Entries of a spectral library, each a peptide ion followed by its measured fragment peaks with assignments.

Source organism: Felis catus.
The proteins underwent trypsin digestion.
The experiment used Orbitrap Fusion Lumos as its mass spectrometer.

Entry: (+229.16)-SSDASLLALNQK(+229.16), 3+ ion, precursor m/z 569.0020
110.071 = 42
114.873 = 18
115.874 = 15
120.081 = 53
122.202 = 17
132.947 = 18
136.075 = 22
156.472 = 22
157.133 = 43 internal LA-CO
175.119 = 27
178.239 = 57
183.817 = 21
184.240 = 20
184.642 = 26
185.128 = 32 internal LA
212.641 = 21
230.170 = 208 intact tag
231.551 = 22
263.225 = 26
271.660 = 38
276.727 = 25
278.116 = 25
292.173 = 26
296.934 = 24
330.163 = 81
339.168 = 35
376.275 = 453 y1
386.259 = 31
386.705 = 180
391.133 = 27
395.710 = 64
397.061 = 24
397.722 = 32
446.239 = 23
452.253 = 43
456.798 = 52
475.342 = 72
478.761 = 25
487.307 = 72 y2-NH3
504.334 = 256 y2
519.261 = 149 b3
554.310 = 27
559.328 = 33
562.356 = 51
575.329 = 62
583.351 = 26
590.296 = 95 b4
601.350 = 186 y3-NH3
618.376 = 514 y3
618.430 = 44
629.346 = 67
649.335 = 62 a5
659.319 = 375 b5-H2O
677.329 = 577 b5
714.433 = 113 y4-NH3
719.428 = 48
720.429 = 63
731.461 = 175 y4
762.418 = 135 a6
772.400 = 92 b6-H2O
785.471 = 73 y5-NH3
790.413 = 1000 b6
802.497 = 160 y5
812.550 = 24
891.507 = 29
903.497 = 237 b7
915.577 = 35 y6
974.533 = 297 b8
993.800 = 32
Confidence: near certain